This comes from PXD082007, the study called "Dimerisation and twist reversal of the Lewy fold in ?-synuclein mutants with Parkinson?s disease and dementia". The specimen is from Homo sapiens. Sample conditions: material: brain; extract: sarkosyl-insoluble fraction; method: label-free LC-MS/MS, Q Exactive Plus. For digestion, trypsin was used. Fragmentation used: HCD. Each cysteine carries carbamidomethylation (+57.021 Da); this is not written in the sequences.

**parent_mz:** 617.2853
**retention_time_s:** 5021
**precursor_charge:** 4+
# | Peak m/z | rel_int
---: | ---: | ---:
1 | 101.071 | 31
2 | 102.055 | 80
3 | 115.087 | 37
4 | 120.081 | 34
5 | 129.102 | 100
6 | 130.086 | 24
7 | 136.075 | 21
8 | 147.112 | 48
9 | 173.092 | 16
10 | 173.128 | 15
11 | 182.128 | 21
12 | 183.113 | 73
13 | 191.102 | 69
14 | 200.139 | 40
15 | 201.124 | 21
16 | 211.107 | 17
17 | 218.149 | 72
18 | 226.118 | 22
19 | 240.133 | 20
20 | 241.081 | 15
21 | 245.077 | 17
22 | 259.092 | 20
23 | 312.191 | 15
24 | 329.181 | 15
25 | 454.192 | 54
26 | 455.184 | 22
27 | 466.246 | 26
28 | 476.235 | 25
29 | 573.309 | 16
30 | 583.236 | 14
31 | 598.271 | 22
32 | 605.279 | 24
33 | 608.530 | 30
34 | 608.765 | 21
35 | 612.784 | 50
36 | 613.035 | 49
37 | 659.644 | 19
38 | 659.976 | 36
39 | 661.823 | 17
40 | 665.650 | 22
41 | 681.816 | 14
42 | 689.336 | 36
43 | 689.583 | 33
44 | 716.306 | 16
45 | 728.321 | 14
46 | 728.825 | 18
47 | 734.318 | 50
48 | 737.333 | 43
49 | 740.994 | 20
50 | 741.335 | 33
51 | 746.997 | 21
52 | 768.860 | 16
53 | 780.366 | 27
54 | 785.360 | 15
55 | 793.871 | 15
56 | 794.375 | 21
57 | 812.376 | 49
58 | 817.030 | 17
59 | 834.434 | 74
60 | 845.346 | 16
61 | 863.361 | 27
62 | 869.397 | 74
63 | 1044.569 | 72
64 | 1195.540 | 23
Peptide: QVEDEKNSFREQLEEEEEAK
Chance of being right: 99%
Other possibilities: none
Modified residues: none
Explained intensity: 57%
Bonds covered: 12 of 19
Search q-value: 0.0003
Species: Homo sapiens
Neutral mass: 2465.112 Da
Marked peaks: 101.071: a1, 102.055: E immonium, 120.081: F immonium, 129.102: y1-H2O, 130.086: y1-NH3, 147.112: y1, 200.139: a2, 201.124: y2-NH3, 211.107: b2-NH3, 218.149: y2, 241.081: internal EE-H2O, 245.077: internal ED, 259.092: internal EE, 329.181: a3, 454.192: b4-H2O, 476.235: y4, 583.236: b5-H2O, 605.279: y5, 608.765: y10-NH3^2, 612.784: p-H2O^4, 613.035: p-NH3^4, 665.650: y16^3, 681.816: b11^2, 716.306: y6-H2O, 734.318: y6, 737.333: b12-NH3^2, 746.997: y18^3, 768.860: y12^2, 793.871: b13-NH3^2, 794.375: b13-NH3^2 13C, 812.376: y13^2, 845.346: y7-H2O, 863.361: y7, 869.397: y14^2